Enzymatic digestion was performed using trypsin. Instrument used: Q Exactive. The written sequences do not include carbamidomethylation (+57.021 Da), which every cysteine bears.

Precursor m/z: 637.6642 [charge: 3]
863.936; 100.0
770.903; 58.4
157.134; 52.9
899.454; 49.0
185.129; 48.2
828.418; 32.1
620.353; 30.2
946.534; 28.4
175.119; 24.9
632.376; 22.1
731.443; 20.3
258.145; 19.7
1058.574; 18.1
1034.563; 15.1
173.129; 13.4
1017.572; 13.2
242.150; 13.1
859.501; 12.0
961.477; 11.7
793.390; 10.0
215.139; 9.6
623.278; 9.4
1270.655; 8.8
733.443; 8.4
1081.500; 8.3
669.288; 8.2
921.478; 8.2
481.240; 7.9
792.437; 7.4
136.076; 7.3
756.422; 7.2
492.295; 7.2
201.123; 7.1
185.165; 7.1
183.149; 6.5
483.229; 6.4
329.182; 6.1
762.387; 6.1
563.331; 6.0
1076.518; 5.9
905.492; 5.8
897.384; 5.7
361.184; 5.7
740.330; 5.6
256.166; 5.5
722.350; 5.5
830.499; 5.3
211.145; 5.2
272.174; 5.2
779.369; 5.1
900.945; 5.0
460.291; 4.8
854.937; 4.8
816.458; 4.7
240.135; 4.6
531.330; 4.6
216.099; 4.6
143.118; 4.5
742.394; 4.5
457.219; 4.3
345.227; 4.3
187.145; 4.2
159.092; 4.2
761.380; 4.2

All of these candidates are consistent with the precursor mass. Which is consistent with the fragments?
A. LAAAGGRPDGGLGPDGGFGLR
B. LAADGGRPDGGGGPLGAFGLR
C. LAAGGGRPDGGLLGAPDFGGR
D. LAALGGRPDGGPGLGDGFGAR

The answer is B.

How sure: 0.99
Fragment matches:
mz,ion
175.12,y1
345.23,y3
492.30,y4
563.33,y5
620.35,y6
733.44,y7
1058.57,y12
1270.66,y14
742.39,y16^2
770.90,y17^2
828.42,y18^2
863.94,y19^2
899.45,y20^2
185.13,b2
256.17,b3
1081.50,b13
762.39,y17-NH3^2
854.94,y19-H2O^2
361.18,b8-NH3^2
157.13,a2
183.15,internal-PL-CO
211.15,internal-PL
242.15,internal-LGA